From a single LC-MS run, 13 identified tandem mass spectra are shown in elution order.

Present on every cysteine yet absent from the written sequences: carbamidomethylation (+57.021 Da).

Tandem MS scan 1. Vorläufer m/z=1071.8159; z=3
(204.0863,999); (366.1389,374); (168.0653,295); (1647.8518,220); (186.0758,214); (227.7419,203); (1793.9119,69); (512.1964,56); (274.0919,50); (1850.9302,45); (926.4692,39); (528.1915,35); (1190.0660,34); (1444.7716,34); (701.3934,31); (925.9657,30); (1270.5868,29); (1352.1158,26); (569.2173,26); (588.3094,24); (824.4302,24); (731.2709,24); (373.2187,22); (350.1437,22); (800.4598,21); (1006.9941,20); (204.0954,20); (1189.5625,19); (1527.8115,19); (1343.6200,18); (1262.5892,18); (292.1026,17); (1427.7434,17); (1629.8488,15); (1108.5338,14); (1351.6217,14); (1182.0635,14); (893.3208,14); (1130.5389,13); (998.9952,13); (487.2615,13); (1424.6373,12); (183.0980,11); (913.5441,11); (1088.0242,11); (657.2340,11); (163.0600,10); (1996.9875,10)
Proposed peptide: ANSTGTLVITNPTR plus an N-glycan near 1769 Da; its composition is open - 90%
Measured neutral mass: 3212.426 Da
Fragment assignments: HexNAc-2H2O = 168.0653, HexNAc-H2O = 186.0758, HexNAc = 204.0863, HexHexNAc = 366.1389, y(3) = 373.2187, y(4) = 487.2615, HexHexNAcFuc = 512.1964, Hex2HexNAc = 528.1915, y(5) = 588.3094, y(6) = 701.3934, y(7) = 800.4598, Y1(2+) = 824.4302, y(8) = 913.5441, Y2(2+) = 925.9657, Y2(2+) isotope = 926.4692, Y2+Fuc(2+) = 998.9952, Y3(2+) = 1006.9941, Y4(2+) = 1088.0242, Y0 = 1444.7716, Y1 = 1647.8518, Y1+Fuc = 1793.9119, Y2 = 1850.9302, Y2+Fuc = 1996.9875

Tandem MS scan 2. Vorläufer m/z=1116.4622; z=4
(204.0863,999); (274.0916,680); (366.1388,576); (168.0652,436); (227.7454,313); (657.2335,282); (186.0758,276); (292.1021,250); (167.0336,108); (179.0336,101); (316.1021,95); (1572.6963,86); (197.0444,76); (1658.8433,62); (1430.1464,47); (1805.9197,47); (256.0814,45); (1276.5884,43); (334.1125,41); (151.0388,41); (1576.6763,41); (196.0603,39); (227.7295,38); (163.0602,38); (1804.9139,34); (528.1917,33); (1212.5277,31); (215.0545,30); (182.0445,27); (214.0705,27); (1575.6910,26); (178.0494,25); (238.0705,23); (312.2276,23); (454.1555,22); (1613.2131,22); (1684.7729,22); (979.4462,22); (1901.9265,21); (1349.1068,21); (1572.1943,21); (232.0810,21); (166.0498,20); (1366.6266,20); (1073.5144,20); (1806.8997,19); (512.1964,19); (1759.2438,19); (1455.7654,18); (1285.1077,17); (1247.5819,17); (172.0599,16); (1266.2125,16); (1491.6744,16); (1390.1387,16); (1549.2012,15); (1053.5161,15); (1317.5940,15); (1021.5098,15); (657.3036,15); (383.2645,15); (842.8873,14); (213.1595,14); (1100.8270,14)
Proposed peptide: VLVAPPSEEAN[Glycan:HexNAc5Hex6Fuc1NeuAc3]TTK - 90%
Mods: an N-glycan of composition HexNAc5Hex6Fuc1NeuAc3 on N11 | Monoisotopic mass: 4461.8196 Da | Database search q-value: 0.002 | Measured neutral mass: 4461.820 Da
Fragment assignments: HexNAc-2H2O = 168.0652, HexNAc-H2O = 186.0758, HexNAc = 204.0863, b(2) = 213.1595, NeuAc-H2O = 274.0916, NeuAc = 292.1021, b(3) = 312.2276, HexHexNAc = 366.1388, b(4) = 383.2645, HexHexNAcFuc = 512.1964, Hex2HexNAc = 528.1917, HexHexNAcNeuAc = 657.2335, y(10) = 1073.5144, Y0 = 1455.7654, Y1 = 1658.8433, Y1+Fuc = 1804.9139, Y1+Fuc isotope = 1805.9197

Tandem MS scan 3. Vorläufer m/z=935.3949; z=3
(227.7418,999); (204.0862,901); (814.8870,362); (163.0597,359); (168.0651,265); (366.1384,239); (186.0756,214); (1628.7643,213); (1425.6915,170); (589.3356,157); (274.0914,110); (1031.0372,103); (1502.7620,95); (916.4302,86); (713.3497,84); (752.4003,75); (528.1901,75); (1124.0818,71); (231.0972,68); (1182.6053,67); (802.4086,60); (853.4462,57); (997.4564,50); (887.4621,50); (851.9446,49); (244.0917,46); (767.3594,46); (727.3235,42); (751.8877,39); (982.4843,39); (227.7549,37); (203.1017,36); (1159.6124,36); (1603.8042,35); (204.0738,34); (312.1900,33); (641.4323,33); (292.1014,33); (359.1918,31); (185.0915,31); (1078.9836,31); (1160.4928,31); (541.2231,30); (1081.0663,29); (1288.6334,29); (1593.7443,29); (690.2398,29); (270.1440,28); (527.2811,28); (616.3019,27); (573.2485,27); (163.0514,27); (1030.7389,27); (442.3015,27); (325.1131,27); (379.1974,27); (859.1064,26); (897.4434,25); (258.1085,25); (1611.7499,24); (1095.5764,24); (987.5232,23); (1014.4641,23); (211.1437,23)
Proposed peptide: NESLETYPLTMK with an N-glycan of about 1378 Da, composition not settled - 90%
Measured neutral mass: 2803.163 Da
Fragment assignments: HexNAc-2H2O = 168.0651, HexNAc-H2O = 186.0756, internal-ET-CO = 203.1017, HexNAc = 204.0862, internal-PL = 211.1437, internal-ET = 231.0972, b(2) = 244.0917, internal-PLT = 312.1900, HexHexNAc = 366.1384, y(3) = 379.1974, Hex2HexNAc = 528.1901, b(5) = 573.2485, y(5) = 589.3356, Y0(2+) = 713.3497, y(6) = 752.4003, Y1(2+) = 814.8870, y(7) = 853.4462, Y2(2+) = 916.4302, y(8) = 982.4843, Y3(2+) = 997.4564, y(9) = 1095.5764, y(10) = 1182.6053, Y0 = 1425.6915, Y1 = 1628.7643

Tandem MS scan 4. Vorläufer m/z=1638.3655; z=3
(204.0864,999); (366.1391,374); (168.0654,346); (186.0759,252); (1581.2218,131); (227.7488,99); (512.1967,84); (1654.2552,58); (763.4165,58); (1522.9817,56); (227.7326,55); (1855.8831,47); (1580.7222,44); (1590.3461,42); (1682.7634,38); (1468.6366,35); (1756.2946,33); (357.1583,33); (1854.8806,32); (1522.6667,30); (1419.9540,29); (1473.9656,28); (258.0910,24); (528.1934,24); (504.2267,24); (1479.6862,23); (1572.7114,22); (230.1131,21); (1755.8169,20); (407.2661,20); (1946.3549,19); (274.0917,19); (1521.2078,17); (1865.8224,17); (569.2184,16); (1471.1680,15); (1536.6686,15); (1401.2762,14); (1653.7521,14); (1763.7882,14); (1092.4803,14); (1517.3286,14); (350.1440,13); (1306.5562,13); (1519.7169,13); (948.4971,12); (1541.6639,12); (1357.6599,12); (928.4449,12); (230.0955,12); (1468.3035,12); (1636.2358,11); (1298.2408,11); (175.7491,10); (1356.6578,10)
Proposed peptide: TQLGNCSGIGDPTHYGYSTGQPCVFIK carrying about 1956 Da of N-glycan of unsettled composition - 90%
Measured neutral mass: 4912.075 Da
Fragment assignments: HexNAc-2H2O = 168.0654, HexNAc-H2O = 186.0759, HexNAc = 204.0864, internal-PC-CO = 230.0955, b(2) = 230.1131, internal-PC = 258.0910, internal-PCV = 357.1583, HexHexNAc = 366.1391, y(3) = 407.2661, internal-PCVF = 504.2267, HexHexNAcFuc = 512.1967, Hex2HexNAc = 528.1934, y(6) = 763.4165, y(8) = 948.4971, y(12) = 1356.6578, y(12) isotope = 1357.6599, y(13) = 1519.7169, Y1(2+) = 1580.7222, Y1(2+) isotope = 1581.2218, Y1+Fuc(2+) = 1653.7521, y(16) = 1854.8806, y(16) isotope = 1855.8831

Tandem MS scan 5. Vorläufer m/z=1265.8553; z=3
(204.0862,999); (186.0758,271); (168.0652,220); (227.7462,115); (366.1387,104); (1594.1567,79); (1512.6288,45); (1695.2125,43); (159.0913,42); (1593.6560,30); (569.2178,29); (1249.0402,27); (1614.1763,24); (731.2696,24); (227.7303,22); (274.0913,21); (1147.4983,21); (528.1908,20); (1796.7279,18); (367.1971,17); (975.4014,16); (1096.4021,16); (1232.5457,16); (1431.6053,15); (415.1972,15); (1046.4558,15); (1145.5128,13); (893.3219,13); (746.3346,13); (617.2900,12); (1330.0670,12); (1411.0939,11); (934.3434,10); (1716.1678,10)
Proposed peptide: LDWLGN[Glycan:HexNAc6Hex3]CSGLNDESYGYK - 90%
Mods: an N-glycan of composition HexNAc6Hex3 on N6 | Monoisotopic mass: 3794.5398 Da | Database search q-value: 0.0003 | Measured neutral mass: 3794.544 Da
Fragment assignments: W immonium = 159.0913, HexNAc-2H2O = 168.0652, HexNAc-H2O = 186.0758, HexNAc = 204.0862, HexHexNAc = 366.1387, y(3) = 367.1971, b(3) = 415.1972, Hex2HexNAc = 528.1908, y(5) = 617.2900, y(6) = 746.3346, y(8) = 975.4014, y(10) = 1145.5128, Y1(2+) = 1147.4983, y(11) = 1232.5457, Y2(2+) = 1249.0402, Y3(2+) = 1330.0670, Y4(2+) = 1411.0939

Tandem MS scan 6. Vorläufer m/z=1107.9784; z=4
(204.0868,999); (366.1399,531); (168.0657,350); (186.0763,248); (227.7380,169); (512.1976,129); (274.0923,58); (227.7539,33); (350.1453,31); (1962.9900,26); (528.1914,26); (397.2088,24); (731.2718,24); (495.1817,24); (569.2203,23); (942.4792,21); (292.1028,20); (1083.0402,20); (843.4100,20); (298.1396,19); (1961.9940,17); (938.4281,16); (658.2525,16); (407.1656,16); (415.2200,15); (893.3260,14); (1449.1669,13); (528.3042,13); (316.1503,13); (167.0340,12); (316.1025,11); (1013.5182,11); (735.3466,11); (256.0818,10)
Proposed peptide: DVTVIEGEVATISCQVN[Glycan:HexNAc6Hex5Fuc1NeuAc1]K selected as M+1 - 90%
Mods: an N-glycan of composition HexNAc6Hex5Fuc1NeuAc1 on N17 | Monoisotopic mass: 4426.8712 Da | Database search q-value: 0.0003 | Measured neutral mass: 4427.884 Da (M+1 peak)
Fragment assignments: HexNAc-2H2O = 168.0657, HexNAc-H2O = 186.0763, HexNAc = 204.0868, NeuAc-H2O = 274.0923, NeuAc = 292.1028, b(3)-H2O = 298.1396, b(3) = 316.1503, HexHexNAc = 366.1399, b(4)-H2O = 397.2088, b(4) = 415.2200, HexHexNAcFuc = 512.1976, Hex2HexNAc = 528.1914, b(5) = 528.3042, y(6) = 735.3466, b(8) = 843.4100, b(9) = 942.4792, b(10) = 1013.5182, Y1(2+) = 1083.0402, Y0 = 1961.9940, Y0 isotope = 1962.9900

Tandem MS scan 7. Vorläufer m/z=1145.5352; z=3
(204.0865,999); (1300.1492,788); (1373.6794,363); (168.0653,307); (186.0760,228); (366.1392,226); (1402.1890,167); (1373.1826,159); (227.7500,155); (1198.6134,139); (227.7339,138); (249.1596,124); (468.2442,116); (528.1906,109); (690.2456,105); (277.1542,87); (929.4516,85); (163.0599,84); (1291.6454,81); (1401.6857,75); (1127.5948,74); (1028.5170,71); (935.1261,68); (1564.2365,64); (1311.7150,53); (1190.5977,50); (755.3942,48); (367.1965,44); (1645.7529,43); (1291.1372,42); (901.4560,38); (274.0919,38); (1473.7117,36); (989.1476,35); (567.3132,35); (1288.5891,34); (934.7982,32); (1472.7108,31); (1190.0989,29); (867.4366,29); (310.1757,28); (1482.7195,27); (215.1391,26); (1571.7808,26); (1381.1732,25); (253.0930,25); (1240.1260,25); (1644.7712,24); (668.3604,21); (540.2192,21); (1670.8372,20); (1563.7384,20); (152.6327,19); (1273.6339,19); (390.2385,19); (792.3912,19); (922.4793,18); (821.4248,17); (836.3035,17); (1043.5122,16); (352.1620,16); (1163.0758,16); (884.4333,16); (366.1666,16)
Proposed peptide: YIITWDHVVALSN[Glycan:HexNAc2Hex3Fuc1]ESTVTGYK - 90%
Mods: an N-glycan of composition HexNAc2Hex3Fuc1 on N13 | Monoisotopic mass: 3433.5811 Da | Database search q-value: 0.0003 | Measured neutral mass: 3433.584 Da
Fragment assignments: HexNAc-2H2O = 168.0653, HexNAc-H2O = 186.0760, HexNAc = 204.0865, internal-IT = 215.1391, a(2) = 249.1596, internal-DH = 253.0930, b(2) = 277.1542, y(2) = 310.1757, internal-DHV = 352.1620, HexHexNAc = 366.1392, y(3) = 367.1965, b(3) = 390.2385, y(4) = 468.2442, Hex2HexNAc = 528.1906, internal-TWDH = 540.2192, y(5) = 567.3132, y(6) = 668.3604, y(7) = 755.3942, b(6) = 792.3912, y(8) = 884.4333, a(7) = 901.4560, b(7) = 929.4516, Y2(3+) = 934.7982, Y2(3+) isotope = 935.1261, b(8) = 1028.5170, b(9) = 1127.5948, b(10) = 1198.6134, Y1(2+) = 1300.1492, b(11) = 1311.7150, Y1+Fuc(2+) = 1373.1826, Y1+Fuc(2+) isotope = 1373.6794, Y2(2+) = 1401.6857, Y2(2+) isotope = 1402.1890, Y3(2+) = 1482.7195, Y4(2+) = 1563.7384, Y4(2+) isotope = 1564.2365, Y5(2+) = 1644.7712

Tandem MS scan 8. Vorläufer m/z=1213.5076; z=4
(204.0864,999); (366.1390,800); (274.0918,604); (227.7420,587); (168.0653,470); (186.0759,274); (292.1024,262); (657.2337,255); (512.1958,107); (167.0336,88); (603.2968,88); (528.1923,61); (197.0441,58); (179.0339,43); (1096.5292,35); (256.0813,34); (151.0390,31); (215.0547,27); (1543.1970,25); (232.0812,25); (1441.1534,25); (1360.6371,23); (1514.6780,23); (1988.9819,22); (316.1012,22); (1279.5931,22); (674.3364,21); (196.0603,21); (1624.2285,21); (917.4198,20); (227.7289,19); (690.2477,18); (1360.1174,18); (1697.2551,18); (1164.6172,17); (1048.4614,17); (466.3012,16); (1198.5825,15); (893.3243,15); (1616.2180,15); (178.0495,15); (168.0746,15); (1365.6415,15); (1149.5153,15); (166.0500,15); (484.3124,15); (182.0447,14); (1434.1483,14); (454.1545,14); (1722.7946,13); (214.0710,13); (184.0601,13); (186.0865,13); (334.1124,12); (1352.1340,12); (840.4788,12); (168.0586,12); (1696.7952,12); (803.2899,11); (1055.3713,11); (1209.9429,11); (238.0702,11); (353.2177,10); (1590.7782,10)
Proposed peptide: AVISLLNETMNEAPEETK carrying about 2862 Da of N-glycan of unsettled composition - 90%
Measured neutral mass: 4850.001 Da
Fragment assignments: HexNAc-2H2O = 168.0653, HexNAc-H2O = 186.0759, HexNAc = 204.0864, NeuAc-H2O = 274.0918, NeuAc = 292.1024, b(4)-H2O = 353.2177, HexHexNAc = 366.1390, b(5)-H2O = 466.3012, b(5) = 484.3124, HexHexNAcFuc = 512.1958, Hex2HexNAc = 528.1923, y(5) = 603.2968, HexHexNAcNeuAc = 657.2337, y(6) = 674.3364, b(8) = 840.4788, y(8) = 917.4198, y(9) = 1048.4614, Y1(2+) = 1096.5292, y(10) = 1149.5153, Y4(2+) = 1360.1174, Y5(2+) = 1441.1534, Y0 = 1988.9819

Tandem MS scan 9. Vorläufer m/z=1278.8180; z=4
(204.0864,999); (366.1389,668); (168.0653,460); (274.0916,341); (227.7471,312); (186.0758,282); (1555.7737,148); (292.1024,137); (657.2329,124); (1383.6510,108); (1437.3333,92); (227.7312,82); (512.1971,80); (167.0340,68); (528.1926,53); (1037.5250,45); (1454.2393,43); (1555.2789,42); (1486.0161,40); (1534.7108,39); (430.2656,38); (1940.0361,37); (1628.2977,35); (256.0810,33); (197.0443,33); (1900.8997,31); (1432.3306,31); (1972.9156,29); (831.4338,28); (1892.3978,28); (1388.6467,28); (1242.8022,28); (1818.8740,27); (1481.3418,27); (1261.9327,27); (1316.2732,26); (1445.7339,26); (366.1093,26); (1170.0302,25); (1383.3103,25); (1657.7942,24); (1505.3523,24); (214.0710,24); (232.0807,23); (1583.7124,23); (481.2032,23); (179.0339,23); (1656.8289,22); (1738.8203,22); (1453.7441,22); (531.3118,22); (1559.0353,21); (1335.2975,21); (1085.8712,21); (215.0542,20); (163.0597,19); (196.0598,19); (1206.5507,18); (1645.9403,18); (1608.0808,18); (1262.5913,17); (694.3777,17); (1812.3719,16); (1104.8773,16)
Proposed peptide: VDHESLNATPQVAMQVLEIHYTPSVK carrying about 2206 Da of N-glycan of unsettled composition - 90%
Measured neutral mass: 5111.243 Da
Fragment assignments: HexNAc-2H2O = 168.0653, HexNAc-H2O = 186.0758, HexNAc = 204.0864, NeuAc-H2O = 274.0916, NeuAc = 292.1024, HexHexNAc = 366.1389, y(4) = 430.2656, b(4) = 481.2032, HexHexNAcFuc = 512.1971, Hex2HexNAc = 528.1926, y(5) = 531.3118, HexHexNAcNeuAc = 657.2329, y(6) = 694.3777, y(7) = 831.4338, Y1+Fuc(3+) = 1085.8712, Y2(3+) = 1104.8773, Y0(2+) = 1453.7441, Y0(2+) isotope = 1454.2393, Y1(2+) = 1555.2789, Y1(2+) isotope = 1555.7737, Y1+Fuc(2+) = 1628.2977, Y2(2+) = 1656.8289, Y4(2+) = 1818.8740, y(17) = 1940.0361

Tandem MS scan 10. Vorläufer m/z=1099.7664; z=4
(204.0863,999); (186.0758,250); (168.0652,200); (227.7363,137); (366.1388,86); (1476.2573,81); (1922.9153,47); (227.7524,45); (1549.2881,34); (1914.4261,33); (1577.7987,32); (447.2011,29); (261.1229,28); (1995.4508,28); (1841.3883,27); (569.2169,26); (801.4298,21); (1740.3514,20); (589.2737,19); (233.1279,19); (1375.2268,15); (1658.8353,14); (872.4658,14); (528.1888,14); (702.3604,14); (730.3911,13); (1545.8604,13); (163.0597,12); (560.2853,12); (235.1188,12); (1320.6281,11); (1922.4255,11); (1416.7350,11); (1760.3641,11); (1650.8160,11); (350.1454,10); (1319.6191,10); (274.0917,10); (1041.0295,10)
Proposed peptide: AAPYWIVAPHNLVLSPGEN[Glycan:HexNAc5Hex3Fuc1]GTLICR - 90%
Mods: an N-glycan of composition HexNAc5Hex3Fuc1 on N19 | Monoisotopic mass: 4395.0350 Da | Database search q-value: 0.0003 | Measured neutral mass: 4395.036 Da
Fragment assignments: HexNAc-2H2O = 168.0652, HexNAc-H2O = 186.0758, HexNAc = 204.0863, internal-PY-CO = 233.1279, internal-PH = 235.1188, internal-PY = 261.1229, HexHexNAc = 366.1388, internal-PYW = 447.2011, Hex2HexNAc = 528.1888, internal-PYWI = 560.2853, b(5) = 589.2737, b(6) = 702.3604, internal-PYWIVA = 730.3911, b(7) = 801.4298, b(8) = 872.4658, Y1(2+) = 1476.2573, b(14) = 1545.8604, Y1+Fuc(2+) = 1549.2881, Y2(2+) = 1577.7987, Y2+Fuc(2+) = 1650.8160, Y3(2+) = 1658.8353

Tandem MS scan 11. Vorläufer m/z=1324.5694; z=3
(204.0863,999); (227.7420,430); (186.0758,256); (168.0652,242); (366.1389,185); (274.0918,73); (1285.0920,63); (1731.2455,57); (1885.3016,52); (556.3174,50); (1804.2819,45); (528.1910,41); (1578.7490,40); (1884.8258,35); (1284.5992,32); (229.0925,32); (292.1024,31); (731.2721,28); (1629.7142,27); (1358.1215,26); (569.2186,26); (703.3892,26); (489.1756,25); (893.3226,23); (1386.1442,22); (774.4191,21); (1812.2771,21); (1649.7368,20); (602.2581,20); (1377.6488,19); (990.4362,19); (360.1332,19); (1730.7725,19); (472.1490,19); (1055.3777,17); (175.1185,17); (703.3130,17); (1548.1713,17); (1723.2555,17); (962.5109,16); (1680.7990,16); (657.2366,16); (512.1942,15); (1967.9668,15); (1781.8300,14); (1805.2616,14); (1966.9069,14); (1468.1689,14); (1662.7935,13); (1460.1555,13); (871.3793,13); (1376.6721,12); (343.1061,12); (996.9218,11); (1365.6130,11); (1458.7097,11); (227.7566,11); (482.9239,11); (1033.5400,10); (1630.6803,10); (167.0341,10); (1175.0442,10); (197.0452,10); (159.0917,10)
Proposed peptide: NNMEITWTPMNATSAFGPNLR, glycosylated (about 1607 Da of glycan, composition uncertain) - 90%
Measured neutral mass: 3970.686 Da
Fragment assignments: W immonium = 159.0917, HexNAc-2H2O = 168.0652, y(1) = 175.1185, HexNAc-H2O = 186.0758, HexNAc = 204.0863, b(2) = 229.0925, b(3)-NH3 = 343.1061, b(3) = 360.1332, HexHexNAc = 366.1389, b(4)-NH3 = 472.1490, b(4) = 489.1756, HexHexNAcFuc = 512.1942, Hex2HexNAc = 528.1910, y(5) = 556.3174, b(5) = 602.2581, b(6) = 703.3130, y(6) = 703.3892, y(7) = 774.4191, b(7)-H2O = 871.3793, y(9) = 962.5109, b(8) = 990.4362, y(10) = 1033.5400, Y1(2+) = 1284.5992, Y1(2+) isotope = 1285.0920, Y2(2+) = 1386.1442, y(14)-H2O = 1458.7097, Y4(2+) = 1548.1713, y(15) = 1662.7935

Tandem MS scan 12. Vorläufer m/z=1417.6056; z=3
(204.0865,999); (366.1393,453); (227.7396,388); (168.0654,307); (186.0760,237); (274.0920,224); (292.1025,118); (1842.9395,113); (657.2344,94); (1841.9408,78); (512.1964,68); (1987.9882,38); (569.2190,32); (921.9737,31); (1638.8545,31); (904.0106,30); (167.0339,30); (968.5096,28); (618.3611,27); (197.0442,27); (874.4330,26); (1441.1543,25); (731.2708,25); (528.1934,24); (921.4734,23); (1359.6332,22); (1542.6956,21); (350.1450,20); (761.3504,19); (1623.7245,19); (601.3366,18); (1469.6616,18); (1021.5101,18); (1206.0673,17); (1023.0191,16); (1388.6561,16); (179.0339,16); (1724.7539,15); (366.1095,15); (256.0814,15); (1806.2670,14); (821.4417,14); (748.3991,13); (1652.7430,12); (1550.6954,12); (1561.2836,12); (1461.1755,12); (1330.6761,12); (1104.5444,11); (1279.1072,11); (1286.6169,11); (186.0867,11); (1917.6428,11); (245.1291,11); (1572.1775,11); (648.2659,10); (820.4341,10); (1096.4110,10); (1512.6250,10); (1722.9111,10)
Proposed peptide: MTQESALIFPFLNK with an N-glycan of about 2612 Da, composition not settled - 90%
Measured neutral mass: 4249.795 Da
Fragment assignments: HexNAc-2H2O = 168.0654, HexNAc-H2O = 186.0760, HexNAc = 204.0865, internal-FP = 245.1291, NeuAc-H2O = 274.0920, NeuAc = 292.1025, HexHexNAc = 366.1393, HexHexNAcFuc = 512.1964, Hex2HexNAc = 528.1934, y(5)-NH3 = 601.3366, y(5) = 618.3611, b(6) = 648.2659, HexHexNAcNeuAc = 657.2344, y(6)-NH3 = 748.3991, b(7) = 761.3504, b(8) = 874.4330, Y1(2+) = 921.4734, Y1(2+) isotope = 921.9737, b(9) = 1021.5101, Y2(2+) = 1023.0191, Y0 = 1638.8545, Y1 = 1841.9408, Y1 isotope = 1842.9395, Y1+Fuc = 1987.9882

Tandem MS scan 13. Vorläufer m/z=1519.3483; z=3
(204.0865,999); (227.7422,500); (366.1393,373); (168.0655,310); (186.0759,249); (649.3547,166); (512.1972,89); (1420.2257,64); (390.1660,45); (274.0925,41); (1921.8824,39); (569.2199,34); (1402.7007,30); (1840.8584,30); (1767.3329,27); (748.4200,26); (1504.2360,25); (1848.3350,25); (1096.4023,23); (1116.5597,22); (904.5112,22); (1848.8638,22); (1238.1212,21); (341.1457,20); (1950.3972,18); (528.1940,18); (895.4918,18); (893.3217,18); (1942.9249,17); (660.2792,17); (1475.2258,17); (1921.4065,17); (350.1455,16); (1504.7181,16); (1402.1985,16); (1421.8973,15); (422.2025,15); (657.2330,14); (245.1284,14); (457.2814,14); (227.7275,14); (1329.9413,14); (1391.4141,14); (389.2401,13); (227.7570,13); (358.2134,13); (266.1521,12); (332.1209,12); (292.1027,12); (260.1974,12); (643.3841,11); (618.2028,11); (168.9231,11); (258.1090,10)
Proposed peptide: EQTVSDPFLVVSNTSTFVPYEIK with an N-glycan of about 1956 Da, composition not settled - 90%
Measured neutral mass: 4555.023 Da
Fragment assignments: HexNAc-2H2O = 168.0655, HexNAc-H2O = 186.0759, HexNAc = 204.0865, internal-PF = 245.1284, b(2) = 258.1090, y(2) = 260.1974, b(3)-H2O = 341.1457, internal-PFL = 358.2134, HexHexNAc = 366.1393, y(3) = 389.2401, internal-PYE = 390.1660, internal-PFLV = 457.2814, HexHexNAcFuc = 512.1972, Hex2HexNAc = 528.1940, internal-PFLVVS = 643.3841, y(5) = 649.3547, b(6) = 660.2792, y(6) = 748.4200, y(7) = 895.4918, b(10) = 1116.5597, Y1(2+) = 1402.1985, Y1(2+) isotope = 1402.7007, Y1+Fuc(2+) = 1475.2258

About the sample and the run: Digestion: trypsin. MS/MS fragmentation: HCD.